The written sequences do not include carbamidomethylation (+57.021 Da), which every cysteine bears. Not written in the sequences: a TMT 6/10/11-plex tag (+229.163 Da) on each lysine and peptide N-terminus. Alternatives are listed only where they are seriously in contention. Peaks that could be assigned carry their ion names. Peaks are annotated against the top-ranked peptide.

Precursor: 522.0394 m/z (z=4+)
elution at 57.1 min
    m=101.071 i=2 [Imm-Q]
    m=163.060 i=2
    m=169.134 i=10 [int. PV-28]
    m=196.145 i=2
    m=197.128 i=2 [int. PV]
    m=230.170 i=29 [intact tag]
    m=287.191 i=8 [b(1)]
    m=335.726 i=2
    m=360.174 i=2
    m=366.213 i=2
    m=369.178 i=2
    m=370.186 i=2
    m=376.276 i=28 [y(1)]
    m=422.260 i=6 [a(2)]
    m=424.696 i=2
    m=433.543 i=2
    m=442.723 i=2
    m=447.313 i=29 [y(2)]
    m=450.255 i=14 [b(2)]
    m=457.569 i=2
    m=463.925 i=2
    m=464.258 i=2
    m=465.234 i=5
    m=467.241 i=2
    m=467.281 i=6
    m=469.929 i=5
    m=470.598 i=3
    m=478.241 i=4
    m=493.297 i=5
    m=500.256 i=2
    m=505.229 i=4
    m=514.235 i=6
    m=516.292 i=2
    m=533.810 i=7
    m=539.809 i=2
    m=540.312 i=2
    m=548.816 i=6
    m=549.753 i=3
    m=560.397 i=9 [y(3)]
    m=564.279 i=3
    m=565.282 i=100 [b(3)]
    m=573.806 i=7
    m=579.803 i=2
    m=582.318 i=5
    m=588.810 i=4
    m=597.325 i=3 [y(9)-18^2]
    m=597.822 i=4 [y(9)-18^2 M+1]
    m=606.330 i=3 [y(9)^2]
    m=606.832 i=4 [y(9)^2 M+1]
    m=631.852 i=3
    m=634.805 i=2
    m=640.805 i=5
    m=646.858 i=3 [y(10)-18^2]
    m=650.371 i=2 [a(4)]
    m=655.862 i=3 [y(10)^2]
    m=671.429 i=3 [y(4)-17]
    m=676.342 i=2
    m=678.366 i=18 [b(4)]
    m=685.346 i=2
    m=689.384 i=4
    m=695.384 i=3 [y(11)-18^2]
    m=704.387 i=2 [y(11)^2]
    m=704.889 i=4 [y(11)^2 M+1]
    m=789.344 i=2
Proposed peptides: {"GYDLPVDAISVQLAK and a calcium ion in place of two protons (+37.947 Da), position not fixed by the fragments": 0.90}
Taxon: Mus musculus

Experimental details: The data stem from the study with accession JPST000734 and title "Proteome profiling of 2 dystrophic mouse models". Sample origin: Mus musculus. Sample details: strain: C57BL/6 background; material: tibialis anterior muscle; health: mixed: healthy and Duchenne muscular dystrophy models; multiplexed genotypes: wild type, mdx, mdx52 (3 mice each); fraction: IEF fraction 03. The proteins had been digested by trypsin. MS2 spectra: HCD, acquired on Q Exactive.